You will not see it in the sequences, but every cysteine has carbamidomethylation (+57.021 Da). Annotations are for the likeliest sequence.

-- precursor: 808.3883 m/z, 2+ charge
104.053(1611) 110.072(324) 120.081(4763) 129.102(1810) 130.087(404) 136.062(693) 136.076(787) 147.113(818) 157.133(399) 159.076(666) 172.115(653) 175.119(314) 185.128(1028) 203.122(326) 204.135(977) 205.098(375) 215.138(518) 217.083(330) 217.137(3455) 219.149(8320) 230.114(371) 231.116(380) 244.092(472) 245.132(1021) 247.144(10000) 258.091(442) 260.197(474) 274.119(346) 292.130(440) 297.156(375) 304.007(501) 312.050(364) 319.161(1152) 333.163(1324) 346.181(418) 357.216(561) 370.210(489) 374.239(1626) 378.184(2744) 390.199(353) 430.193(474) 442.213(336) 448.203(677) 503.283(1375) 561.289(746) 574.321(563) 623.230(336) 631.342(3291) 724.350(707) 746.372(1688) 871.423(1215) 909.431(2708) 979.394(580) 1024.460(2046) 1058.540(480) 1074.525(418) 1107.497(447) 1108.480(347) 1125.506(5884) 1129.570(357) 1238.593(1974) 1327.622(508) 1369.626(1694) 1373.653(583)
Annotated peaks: 247.144 -> b2 | 219.149 -> a2 | 1125.506 -> y10 | 120.081 -> Imm-F | 217.137 -> internal MI-28 | 631.342 -> y6 | 378.184 -> b3 | 909.431 -> y8 | 1024.460 -> y9 | 1238.593 -> y11 | 129.102 -> y1-18 | 1369.626 -> y12 | 746.372 -> y7 | 374.239 -> y3 | 104.053 -> Imm-M | 503.283 -> y4 | 245.132 -> internal MI | 147.113 -> y1 | 136.076 -> Imm-Y | 574.321 -> y5 | 357.216 -> y3-17 | 215.138 -> internal IT | 260.197 -> y2 | 244.092 -> internal EN | 1107.497 -> y10-18 | 346.181 -> internal MIT | 130.087 -> y1-17 | 231.116 -> internal VM | 1108.480 -> y10-17 | 217.083 -> internal TD | 203.122 -> internal VM-28
Putative peptide: FVMITDYDGAENLK
Assignment confidence: confident
PTMs: none
Share of listed intensity explained: 77%
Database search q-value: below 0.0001
Protein match: Periplasmic protein (HCBAA847_0966, A0AAI8QGX9)
Position in protein: 249-262
Species: Helicobacter cinaedi
Precursor neutral mass: 1614.762 Da
Residues whose order the peaks leave open: F1-V2

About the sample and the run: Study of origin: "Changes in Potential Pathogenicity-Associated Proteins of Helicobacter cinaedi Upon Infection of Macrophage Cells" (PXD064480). The sample was prepared from Helicobacter cinaedi CCUG 18818 = ATCC BAA-847. Experimental condition: strain: ATCC BAA-847. Proteolytic enzyme: trypsin. The instrument in this experiment was Q Exactive HF.